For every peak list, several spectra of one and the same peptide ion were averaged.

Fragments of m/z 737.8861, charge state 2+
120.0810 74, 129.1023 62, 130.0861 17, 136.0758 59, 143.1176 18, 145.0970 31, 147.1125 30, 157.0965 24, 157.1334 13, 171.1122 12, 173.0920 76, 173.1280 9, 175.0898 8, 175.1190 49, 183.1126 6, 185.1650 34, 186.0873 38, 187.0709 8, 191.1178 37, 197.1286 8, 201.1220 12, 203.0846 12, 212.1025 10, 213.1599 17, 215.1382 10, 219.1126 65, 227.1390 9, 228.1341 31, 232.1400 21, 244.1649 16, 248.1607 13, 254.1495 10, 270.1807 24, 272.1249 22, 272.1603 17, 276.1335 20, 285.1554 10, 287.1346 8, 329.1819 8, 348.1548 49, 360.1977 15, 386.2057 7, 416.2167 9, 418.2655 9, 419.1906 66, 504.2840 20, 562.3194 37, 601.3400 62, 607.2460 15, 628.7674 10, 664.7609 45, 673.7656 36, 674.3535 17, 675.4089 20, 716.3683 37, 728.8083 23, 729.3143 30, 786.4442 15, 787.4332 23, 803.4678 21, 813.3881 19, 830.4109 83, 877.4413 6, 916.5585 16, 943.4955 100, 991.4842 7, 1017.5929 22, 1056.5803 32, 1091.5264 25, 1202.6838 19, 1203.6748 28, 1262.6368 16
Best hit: FAEAIINN[Deamidated]QIQGR (prob. 99%)
Modified residues: deamidation on N8
Theoretical neutral mass: 1473.7576 Da
From protein: Probable acrylyl-CoA reductase AcuI (acuI, P26646)
Protein positions: 306-318
Organism: Escherichia coli
Residues the ladder does not order: F1-A2, Q9-I10
Fragment assignments: {"imm F": 120.0810, "y1+": 175.1190, "a2+": 191.1178, "b2+": 219.1126, "y2+": 232.1400, "int AEA": 272.1249, "b3+": 348.1548, "y3+": 360.1977, "b4+": 419.1906, "y5+": 601.3400, "y6+": 716.3683, "y7-NH3+": 813.3881, "y7+": 830.4109, "y8+": 943.4955, "y9+": 1056.5803}

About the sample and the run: Taxonomy: Escherichia coli. Fragmented by HCD.